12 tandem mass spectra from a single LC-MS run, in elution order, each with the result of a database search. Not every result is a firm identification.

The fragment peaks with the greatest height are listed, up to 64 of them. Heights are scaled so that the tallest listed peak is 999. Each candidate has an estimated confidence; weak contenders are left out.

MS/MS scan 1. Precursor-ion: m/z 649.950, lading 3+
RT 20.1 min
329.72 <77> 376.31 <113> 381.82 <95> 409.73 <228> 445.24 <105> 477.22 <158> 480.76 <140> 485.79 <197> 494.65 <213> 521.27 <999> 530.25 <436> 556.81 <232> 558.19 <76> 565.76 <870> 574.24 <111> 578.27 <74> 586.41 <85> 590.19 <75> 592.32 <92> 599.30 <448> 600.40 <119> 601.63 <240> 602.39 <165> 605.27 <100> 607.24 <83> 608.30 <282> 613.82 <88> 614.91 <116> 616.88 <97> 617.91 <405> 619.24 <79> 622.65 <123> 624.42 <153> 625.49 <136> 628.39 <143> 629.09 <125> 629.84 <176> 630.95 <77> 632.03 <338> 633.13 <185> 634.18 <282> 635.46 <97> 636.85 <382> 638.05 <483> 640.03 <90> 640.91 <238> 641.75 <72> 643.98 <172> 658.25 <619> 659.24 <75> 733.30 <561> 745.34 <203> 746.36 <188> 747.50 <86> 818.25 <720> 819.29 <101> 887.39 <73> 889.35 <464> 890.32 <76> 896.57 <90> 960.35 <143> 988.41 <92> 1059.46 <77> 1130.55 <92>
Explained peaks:
329.72: y6^2
409.73: y7^2
445.24: y8^2
480.76: y9^2
485.79: b8-H2O^2
494.65: b8^2
521.27: b9-H2O^2
530.25: b9^2
556.81: b10-H2O^2
565.76: b10^2
608.30: y12^2
636.85: b11-H2O^2
643.98: precursor-H2O^3
658.25: y6
659.24: y6 iso1
733.30: b5
818.25: y7
819.29: y7 iso1
887.39: b7
889.35: y8
890.32: y8 iso1
960.35: y9
988.41: b8
1059.46: b9
1130.55: b10
Interpretation: [+229.1629]-DGSDEPGTAAC[+57.0215]PNGSFH
Confidence in the match: 90%

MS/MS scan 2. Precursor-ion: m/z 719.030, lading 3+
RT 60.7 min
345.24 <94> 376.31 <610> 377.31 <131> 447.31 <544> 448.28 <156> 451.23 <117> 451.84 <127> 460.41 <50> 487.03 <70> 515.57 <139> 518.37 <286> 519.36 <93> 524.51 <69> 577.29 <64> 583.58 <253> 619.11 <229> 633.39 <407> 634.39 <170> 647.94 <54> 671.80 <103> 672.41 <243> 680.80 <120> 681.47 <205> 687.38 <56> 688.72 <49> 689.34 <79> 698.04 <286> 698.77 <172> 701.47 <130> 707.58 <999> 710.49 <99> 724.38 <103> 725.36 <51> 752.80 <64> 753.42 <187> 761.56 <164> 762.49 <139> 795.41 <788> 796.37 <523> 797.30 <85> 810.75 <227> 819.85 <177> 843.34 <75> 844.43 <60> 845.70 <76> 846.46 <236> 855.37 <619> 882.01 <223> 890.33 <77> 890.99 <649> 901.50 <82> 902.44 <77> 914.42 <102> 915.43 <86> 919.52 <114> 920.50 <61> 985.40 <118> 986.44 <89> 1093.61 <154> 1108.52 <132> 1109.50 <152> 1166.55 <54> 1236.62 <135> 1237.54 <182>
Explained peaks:
376.31: y1
377.31: y1 iso1
447.31: y2
460.41: y7^2
487.03: y8-H2O^2
518.37: y3
519.36: y3 iso1
524.51: y9^2
577.29: b3
583.58: b9^2
619.11: b10^2
633.39: y4
634.39: y4 iso1
680.80: y12^2
698.04: b12^2
707.58: y13-H2O^2
724.38: b4
725.36: b4 iso1
752.80: b13-H2O^2
761.56: y5
795.41: b5
796.37: b5 iso1
819.85: b14^2
855.37: b15^2
890.33: b16^2
901.50: y7-H2O
919.52: y7
920.50: y7 iso1
1108.52: b8
1236.62: b10
Interpretation: [+229.1629]-SMEFAPSEGAGTQDAAK[+229.1629]
Confidence in the match: 99%

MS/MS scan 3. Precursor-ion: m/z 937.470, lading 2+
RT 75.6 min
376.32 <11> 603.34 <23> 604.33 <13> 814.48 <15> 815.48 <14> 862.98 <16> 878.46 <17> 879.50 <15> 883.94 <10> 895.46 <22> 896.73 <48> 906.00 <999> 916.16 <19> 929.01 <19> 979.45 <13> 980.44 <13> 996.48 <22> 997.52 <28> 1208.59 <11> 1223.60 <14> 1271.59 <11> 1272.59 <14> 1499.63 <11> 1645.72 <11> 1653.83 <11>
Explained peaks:
376.32: y1
603.34: b3
895.46: b5
996.48: b6
Interpretation: [+229.1629]-PFEYETPEM[+15.9949]EK[+229.1629]
Confidence in the match: 85%

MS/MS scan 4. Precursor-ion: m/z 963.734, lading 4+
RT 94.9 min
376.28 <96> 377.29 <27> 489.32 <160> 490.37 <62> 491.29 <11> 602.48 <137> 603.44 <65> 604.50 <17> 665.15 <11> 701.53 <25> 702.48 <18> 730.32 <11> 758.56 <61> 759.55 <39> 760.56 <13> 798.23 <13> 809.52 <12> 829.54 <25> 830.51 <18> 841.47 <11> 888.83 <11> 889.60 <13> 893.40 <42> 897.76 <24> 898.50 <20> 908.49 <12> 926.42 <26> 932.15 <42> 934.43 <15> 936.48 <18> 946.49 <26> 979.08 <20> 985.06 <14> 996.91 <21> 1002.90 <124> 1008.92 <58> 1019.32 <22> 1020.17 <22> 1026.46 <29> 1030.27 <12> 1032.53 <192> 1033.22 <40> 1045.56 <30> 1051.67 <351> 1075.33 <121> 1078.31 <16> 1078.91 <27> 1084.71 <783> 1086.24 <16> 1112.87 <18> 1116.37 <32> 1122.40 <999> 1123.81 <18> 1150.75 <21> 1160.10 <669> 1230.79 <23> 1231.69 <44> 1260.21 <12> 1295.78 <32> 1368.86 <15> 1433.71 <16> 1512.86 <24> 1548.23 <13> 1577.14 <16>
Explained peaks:
376.28: y1
377.29: y1 iso1
489.32: y2
490.37: y2 iso1
602.48: y3
603.44: y3 iso1
701.53: y4
758.56: y5
759.55: y5 iso1
809.52: b5
829.54: y6
926.42: b15^2
1002.90: b28-NH3^3 or b28-H2O^3
1032.53: b29^3
Interpretation: [+229.1629]-HTEVLPAEEEN[+0.9840]DSLGADGTHGAGAM[+15.9949]ESAAGVLIK[+229.1629]
Confidence in the match: 75%
Could also be: [+229.1629]-HTEVLPAEEENDSLGADGTHGAGAM[+15.9949]ESAAGVLIK[+229.1629] selected as M+1 (prob. 5%)
The 1 Da shift has two readings: isotope or deamidation.

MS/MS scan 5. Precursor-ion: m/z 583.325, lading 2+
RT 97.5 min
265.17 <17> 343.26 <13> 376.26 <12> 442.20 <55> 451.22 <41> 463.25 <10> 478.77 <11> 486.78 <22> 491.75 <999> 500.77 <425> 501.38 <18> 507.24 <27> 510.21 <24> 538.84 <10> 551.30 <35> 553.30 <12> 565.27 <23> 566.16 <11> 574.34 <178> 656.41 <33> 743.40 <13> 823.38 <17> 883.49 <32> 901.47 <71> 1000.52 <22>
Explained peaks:
265.17: y2
343.26: b1
574.34: precursor-H2O^2
656.41: b5
743.40: b6
883.49: b8-H2O
901.47: b8
1000.52: b9
Interpretation: [+229.1629]-IGQGASGTVF
Confidence in the match: 99%

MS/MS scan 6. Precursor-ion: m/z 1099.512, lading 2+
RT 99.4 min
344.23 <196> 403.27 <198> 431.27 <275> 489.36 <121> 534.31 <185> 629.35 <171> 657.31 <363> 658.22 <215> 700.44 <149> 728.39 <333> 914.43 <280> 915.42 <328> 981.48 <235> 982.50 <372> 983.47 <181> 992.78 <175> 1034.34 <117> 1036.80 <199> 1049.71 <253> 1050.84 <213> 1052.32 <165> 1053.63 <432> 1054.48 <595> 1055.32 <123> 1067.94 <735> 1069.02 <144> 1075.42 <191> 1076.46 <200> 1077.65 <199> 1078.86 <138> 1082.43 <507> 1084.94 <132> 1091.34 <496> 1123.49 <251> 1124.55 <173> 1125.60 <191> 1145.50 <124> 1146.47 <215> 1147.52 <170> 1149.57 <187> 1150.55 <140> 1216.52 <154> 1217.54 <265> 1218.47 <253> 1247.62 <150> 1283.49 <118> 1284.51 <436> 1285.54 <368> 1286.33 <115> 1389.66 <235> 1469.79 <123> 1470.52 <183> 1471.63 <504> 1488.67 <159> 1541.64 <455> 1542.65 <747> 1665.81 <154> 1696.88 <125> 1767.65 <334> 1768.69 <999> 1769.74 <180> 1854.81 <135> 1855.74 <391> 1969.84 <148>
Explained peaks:
344.23: b1
403.27: a2
431.27: b2
629.35: a4
657.31: b4
700.44: a5
728.39: b5
914.43: b6
981.48: y8
1123.49: y10
1124.55: y10 iso1
1145.50: b8
1216.52: b9
1283.49: y11
Interpretation: [+229.1629]-NSPEAWC[+57.0215]AAGNC[+57.0215]FSLQR selected as M+1
Confidence in the match: 75%
Could also be: [+229.1629]-NSPEAWC[+57.0215]AAGNC[+57.0215]FSLQ[+0.9840]R (prob. 10%); [+229.1629]-NSPEAWC[+57.0215]AAGN[+0.9840]C[+57.0215]FSLQR (prob. 10%)
The 1 Da shift has two readings: isotope or deamidation.

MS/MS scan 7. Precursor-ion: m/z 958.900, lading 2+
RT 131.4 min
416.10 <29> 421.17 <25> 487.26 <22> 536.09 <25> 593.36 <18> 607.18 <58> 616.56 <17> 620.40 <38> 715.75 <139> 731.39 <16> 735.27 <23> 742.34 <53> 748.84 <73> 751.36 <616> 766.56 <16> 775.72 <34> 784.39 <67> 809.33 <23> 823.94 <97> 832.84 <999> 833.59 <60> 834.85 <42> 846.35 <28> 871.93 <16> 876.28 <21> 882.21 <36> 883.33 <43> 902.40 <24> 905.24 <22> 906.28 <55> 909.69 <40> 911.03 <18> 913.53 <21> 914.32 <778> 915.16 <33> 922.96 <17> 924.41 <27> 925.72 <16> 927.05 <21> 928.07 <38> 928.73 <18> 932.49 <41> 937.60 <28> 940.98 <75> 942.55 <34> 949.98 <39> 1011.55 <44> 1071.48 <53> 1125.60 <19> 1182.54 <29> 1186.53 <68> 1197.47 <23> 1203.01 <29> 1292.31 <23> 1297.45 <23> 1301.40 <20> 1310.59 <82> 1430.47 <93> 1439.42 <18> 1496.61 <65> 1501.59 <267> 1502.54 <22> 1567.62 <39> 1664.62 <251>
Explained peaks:
416.10: y3
487.26: y4
593.36: b3
809.33: b5
846.35: y7
924.41: b6
949.98: precursor-H2O^2
1071.48: b7
1186.53: b8
1301.40: b9
1430.47: b10
1501.59: b11
1502.54: b11 iso1
1664.62: b12
Interpretation: [+229.1629]-TFDESDFDDEAYYA
Confidence in the match: 99%

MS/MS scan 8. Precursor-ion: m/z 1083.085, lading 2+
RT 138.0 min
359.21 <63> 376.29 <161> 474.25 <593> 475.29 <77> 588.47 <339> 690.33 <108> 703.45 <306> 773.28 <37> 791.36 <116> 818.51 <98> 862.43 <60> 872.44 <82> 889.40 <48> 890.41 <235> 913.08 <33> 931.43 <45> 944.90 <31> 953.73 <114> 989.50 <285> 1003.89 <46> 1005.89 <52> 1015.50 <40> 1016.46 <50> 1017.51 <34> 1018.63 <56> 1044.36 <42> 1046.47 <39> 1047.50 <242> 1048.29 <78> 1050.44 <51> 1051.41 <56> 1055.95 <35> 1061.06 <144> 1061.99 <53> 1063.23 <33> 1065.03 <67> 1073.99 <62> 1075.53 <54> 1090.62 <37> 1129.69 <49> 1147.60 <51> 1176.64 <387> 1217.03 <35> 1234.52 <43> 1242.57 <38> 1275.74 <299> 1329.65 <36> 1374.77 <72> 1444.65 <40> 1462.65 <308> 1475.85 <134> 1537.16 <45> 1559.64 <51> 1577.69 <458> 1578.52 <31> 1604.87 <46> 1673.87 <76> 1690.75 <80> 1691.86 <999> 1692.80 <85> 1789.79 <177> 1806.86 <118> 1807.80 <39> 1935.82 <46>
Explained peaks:
376.29: y1
474.25: b2
588.47: y3
690.33: b4
703.45: y4
773.28: b5-H2O
791.36: b5
818.51: y5
862.43: a6
872.44: b6-H2O
890.41: b6
931.43: y6
989.50: b7
1018.63: y7
1073.99: precursor-H2O^2
1075.53: y8
1090.62: b8
1129.69: b9-H2O
1147.60: b9
1176.64: y9
1234.52: b10
1275.74: y10
1329.65: b11-H2O
1374.77: y11
1444.65: b12-H2O
1462.65: b12
1475.85: y12
1559.64: b13-H2O
1577.69: b13
1578.52: b13 iso1
1604.87: y13
1690.75: b14
1691.86: y14
1692.80: y14 iso1
1789.79: b15
1806.86: y15
1807.80: y15 iso1
Interpretation: [+229.1629]-EN[+0.9840]SETVVTGSLDDLVK[+229.1629]
Confidence in the match: 98%

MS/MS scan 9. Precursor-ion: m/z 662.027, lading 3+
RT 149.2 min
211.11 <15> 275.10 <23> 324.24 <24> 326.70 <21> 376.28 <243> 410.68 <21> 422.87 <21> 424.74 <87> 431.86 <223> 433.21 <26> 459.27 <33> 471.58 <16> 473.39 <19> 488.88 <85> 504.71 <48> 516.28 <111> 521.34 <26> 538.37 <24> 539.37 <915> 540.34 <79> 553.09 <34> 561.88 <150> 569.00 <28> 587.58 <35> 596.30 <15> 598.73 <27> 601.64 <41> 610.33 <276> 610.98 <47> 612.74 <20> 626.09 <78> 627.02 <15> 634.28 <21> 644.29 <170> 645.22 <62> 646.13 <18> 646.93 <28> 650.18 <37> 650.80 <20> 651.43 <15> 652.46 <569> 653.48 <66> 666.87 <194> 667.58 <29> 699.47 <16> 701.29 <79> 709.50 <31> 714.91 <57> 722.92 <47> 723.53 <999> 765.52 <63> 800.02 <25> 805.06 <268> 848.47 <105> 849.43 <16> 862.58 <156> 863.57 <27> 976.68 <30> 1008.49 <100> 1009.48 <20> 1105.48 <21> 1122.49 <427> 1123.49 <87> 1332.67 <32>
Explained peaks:
326.70: y3^2
376.28: y1
424.74: b5^2
431.86: y5^2
488.88: y6^2
504.71: b6^2
521.34: y2-H2O
539.37: y2
540.34: y2 iso1
561.88: b7^2
569.00: y7^2
610.33: b8^2
652.46: y3
653.48: y3 iso1
666.87: b9^2
701.29: b4
723.53: b10^2
765.52: y4
805.06: b11^2
848.47: b5
849.43: b5 iso1
862.58: y5
863.57: y5 iso1
976.68: y6
1008.49: b6
1009.48: b6 iso1
1105.48: b7-NH3
1122.49: b7
1123.49: b7 iso1
1332.67: b9
Interpretation: [+229.1629]-ELDNFC[+57.0215]NPIIYK[+229.1629]
Confidence in the match: 99%

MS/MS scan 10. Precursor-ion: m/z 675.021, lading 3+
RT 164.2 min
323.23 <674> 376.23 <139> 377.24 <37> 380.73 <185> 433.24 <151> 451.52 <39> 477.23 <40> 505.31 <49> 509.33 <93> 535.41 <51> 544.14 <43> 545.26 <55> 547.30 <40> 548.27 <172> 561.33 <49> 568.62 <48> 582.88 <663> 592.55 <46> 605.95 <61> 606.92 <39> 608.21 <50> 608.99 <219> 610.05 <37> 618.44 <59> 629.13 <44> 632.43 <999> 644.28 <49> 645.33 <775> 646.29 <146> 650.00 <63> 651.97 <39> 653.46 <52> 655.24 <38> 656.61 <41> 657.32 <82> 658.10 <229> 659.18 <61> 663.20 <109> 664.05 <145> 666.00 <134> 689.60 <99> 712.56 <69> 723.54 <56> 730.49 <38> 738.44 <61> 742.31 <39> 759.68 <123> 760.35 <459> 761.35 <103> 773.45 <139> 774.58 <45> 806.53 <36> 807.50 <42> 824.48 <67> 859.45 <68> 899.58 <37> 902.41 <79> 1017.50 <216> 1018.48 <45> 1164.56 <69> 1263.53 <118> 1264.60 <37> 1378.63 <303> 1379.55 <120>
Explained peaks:
323.23: y4^2
376.23: y1
377.24: y1 iso1
380.73: y5^2
433.24: y2
509.33: b7^2
545.26: b3
548.27: y3
561.33: y8^2
582.88: b8^2
632.43: b9^2
645.33: y4
646.29: y4 iso1
657.32: b4-NH3
689.60: b10^2
738.44: b11^2
742.31: y5-H2O
760.35: y5
761.35: y5 iso1
773.45: b5
774.58: b5 iso1
824.48: b13^2
859.45: y6
902.41: b6
1017.50: b7
1018.48: b7 iso1
1164.56: b8
1263.53: b9
1264.60: b9 iso1
1378.63: b10
1379.55: b10 iso1
Interpretation: [+229.1629]-AMIEVEDFVDPN[+0.9840]GK[+229.1629]
Confidence in the match: 98%

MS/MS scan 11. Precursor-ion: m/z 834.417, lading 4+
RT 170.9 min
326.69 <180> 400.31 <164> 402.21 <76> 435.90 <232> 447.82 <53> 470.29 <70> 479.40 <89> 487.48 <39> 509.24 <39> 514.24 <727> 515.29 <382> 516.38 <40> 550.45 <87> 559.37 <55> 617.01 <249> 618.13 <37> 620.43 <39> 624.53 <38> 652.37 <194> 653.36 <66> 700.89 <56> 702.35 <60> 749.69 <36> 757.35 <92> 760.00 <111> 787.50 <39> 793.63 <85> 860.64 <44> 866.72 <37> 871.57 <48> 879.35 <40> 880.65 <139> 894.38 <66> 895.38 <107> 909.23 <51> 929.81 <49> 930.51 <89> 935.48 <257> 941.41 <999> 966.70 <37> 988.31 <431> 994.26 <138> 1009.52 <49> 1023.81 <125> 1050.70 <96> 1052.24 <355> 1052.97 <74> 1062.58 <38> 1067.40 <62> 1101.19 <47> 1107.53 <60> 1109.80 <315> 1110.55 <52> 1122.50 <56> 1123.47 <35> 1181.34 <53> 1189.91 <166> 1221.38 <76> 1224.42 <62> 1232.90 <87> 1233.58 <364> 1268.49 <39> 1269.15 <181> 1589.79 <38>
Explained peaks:
326.69: b4^2
400.31: b5^2
402.21: b2
435.90: b6^2
447.82: y8^2
479.40: b7^2
514.24: y4
550.45: b8-H2O^2
559.37: b8^2
617.01: b9^2
652.37: b4
653.36: b4 iso1
702.35: b11^2
757.35: y7
760.00: b12^2
793.63: y21^3
871.57: b14-H2O^2
880.65: b14^2
894.38: y8
895.38: y24^3
909.23: y16^2
966.70: y17^2
994.26: b16^2
1009.52: y9
1023.81: y18^2
1050.70: b17^2
1052.24: y19^2
1107.53: b18^2
1109.80: y20^2
1122.50: y10
1123.47: y10 iso1
1189.91: y21^2
1221.38: b20^2
1232.90: y22^2
1268.49: y23^2
Interpretation: [+229.1629]-TALHFASC[+57.0215]N[+0.9840]GNDQIVQLLLDHGADPNQR
Confidence in the match: 95%

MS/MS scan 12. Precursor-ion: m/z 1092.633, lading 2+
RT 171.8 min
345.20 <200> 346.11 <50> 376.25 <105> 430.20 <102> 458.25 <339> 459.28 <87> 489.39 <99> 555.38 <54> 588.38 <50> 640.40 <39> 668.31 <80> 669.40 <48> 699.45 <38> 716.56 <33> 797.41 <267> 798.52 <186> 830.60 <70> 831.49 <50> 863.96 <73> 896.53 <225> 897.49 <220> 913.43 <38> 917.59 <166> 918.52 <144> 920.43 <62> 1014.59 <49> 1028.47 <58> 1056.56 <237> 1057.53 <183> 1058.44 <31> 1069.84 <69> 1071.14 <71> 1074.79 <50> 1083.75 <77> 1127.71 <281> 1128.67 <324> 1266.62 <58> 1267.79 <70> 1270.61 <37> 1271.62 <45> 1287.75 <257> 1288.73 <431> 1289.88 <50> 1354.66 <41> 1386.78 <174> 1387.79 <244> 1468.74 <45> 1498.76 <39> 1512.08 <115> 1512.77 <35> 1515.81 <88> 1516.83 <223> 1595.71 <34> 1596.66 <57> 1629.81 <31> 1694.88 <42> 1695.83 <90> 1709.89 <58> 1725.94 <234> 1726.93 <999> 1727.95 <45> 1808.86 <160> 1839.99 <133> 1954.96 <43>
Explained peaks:
345.20: b1
376.25: y1
430.20: a2
458.25: b2
459.28: b2 iso1
489.39: y2
555.38: b3
588.38: y3
640.40: a4
668.31: b4
699.45: y4-NH3
716.56: y4
797.41: b5
831.49: y5
863.96: y13^2
896.53: b6
918.52: y6
920.43: y14^2
1014.59: y7-NH3
1028.47: a7
1056.56: b7
1057.53: b7 iso1
1083.75: precursor-H2O^2
1128.67: y8
1266.62: b9
1270.61: y9-H2O
1271.62: y9-NH3
1288.73: y9
1289.88: y9 iso1
1387.79: y10
1468.74: b11
1498.76: y11-H2O
1516.83: y11
1629.81: y12
1695.83: b13
1709.89: y13-NH3
1726.93: y13
1727.95: y13 iso1
1808.86: b14
1839.99: y14
Interpretation: [+229.1629]-DIPIEVC[+57.0215]PISN[+0.9840]QVLK[+229.1629]
Confidence in the match: 55%
Could also be: [+229.1629]-DIPIEVC[+57.0215]PISNQVLK[+229.1629] selected as M+1 (prob. 30%)
The 1 Da shift has two readings: isotope or deamidation.

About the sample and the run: Biological source: Homo sapiens. Conditions of this sample: run type: fraction series; strain: Jurkat; material: cells; health: T-cell acute lymphoblastic leukemia cell line; time: 4 hours; tmt channels: vehicle (DMSO) x3, ALV1 1 µM, ALV2 1 µM; fraction: 3. Proteolysis: trypsin. MS instrument: Orbitrap Fusion Lumos | fragmentation: CID. Expect fragment mass errors of up to 0.5 m/z.